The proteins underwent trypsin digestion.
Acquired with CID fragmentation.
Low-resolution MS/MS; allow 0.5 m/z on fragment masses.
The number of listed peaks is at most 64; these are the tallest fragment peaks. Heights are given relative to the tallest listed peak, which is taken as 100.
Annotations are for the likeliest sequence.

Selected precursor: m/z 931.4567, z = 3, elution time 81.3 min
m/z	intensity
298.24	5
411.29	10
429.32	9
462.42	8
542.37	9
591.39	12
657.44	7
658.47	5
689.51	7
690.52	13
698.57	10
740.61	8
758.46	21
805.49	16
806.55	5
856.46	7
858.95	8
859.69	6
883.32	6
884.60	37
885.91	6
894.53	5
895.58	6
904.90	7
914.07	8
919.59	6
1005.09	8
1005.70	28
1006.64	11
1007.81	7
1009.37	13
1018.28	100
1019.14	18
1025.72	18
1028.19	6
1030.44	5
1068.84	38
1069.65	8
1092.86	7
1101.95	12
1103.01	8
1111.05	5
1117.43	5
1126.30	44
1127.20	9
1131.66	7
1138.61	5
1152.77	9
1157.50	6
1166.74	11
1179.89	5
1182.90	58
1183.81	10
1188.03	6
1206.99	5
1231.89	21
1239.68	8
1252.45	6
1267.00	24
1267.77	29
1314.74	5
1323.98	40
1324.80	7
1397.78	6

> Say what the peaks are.
462.42 -> y_4 | 591.39 -> y_5 | 690.52 -> y_6 | 805.49 -> y_7 | 1005.70 -> y_9 | 1152.77 -> y_10 | 1267.77 -> y_11 | 698.57 -> y_12++ | 884.60 -> y_16++ | 1018.28 -> y_19++ | 1068.84 -> y_20++ | 1126.30 -> y_21++ | 1182.90 -> y_22++ | 429.32 -> b_4 | 542.37 -> b_5 | 657.44 -> b_6 | 758.46 -> b_7 | 1025.72 -> b_10 | 1397.78 -> b_14 | 1101.95 -> b_21++ | 1231.89 -> b_23++ | 1323.98 -> b_25++ | 298.24 -> b_3-H2O | 411.29 -> b_4-H2O | 740.61 -> b_7-H2O | 1092.86 -> b_21-H2O++ | 1314.74 -> b_25-H2O++ | 806.55 -> y_7 13C | 1006.64 -> y_9 13C

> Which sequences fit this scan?
DVTIIDTPGLGDSLQDFAEDVEMALK (0.99)

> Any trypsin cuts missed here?
The peptide contains none.